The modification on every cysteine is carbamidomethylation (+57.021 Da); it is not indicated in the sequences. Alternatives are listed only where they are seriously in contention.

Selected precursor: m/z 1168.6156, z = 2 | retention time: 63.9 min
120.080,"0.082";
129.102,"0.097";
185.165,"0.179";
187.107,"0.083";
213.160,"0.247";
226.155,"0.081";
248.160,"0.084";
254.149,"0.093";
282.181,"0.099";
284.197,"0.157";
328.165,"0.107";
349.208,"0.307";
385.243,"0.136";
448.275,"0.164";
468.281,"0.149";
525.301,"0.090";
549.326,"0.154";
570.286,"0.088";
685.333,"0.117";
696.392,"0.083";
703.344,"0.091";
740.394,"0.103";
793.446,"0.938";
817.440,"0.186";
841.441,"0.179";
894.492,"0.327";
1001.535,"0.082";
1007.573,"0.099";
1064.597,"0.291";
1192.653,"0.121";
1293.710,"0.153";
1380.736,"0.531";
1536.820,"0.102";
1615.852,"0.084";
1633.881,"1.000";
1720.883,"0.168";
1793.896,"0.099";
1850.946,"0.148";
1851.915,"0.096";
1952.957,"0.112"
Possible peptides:
- VLATTGCPGVSTQGLTPFTVTTK, 0.99
Modified residues: only the fixed ones
Molecular formula: C102H170N26O34S
Calculated monoisotopic mass: 2335.2093 Da
Protein match: IgGFc-binding protein (FCGBP, Q9Y6R7)
Protein's organism: Homo sapiens
Stretches of unproven order: V1-L2, G9-V10, T22-K23
Fragment ions:
  1633.881 y16
  793.446 y7
  1380.736 y13
  894.492 y8
  349.208 y3
  1064.597 y10
  213.160 b2
  817.440 y16++
  185.165 a2
  448.275 y4
  284.197 b3
  549.326 y5
  1293.710 y12
  468.281 b5-H2O
  1850.946 y18
  385.243 b4
  1192.653 y11
  685.333 b7-H2O
  1536.820 y15
  1793.896 y17
  1007.573 y9
  129.102 y1-H2O
  254.149 internal-PGV
  703.344 b7
  525.301 b6-H2O
  570.286 internal-PGVSTQ
  248.160 y2
  1615.852 y16-H2O
  187.107 internal-VS
  696.392 y6
  120.080 Imm-F

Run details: organism=Homo sapiens. Sample details: clinical group: histologically normal; time: fetal; material: gut; extract: basic reversed-phase peptide fractionation; method: basic reversed-phase fractionation, LTQ Orbitrap Elite; fraction: 02. These are HCD spectra.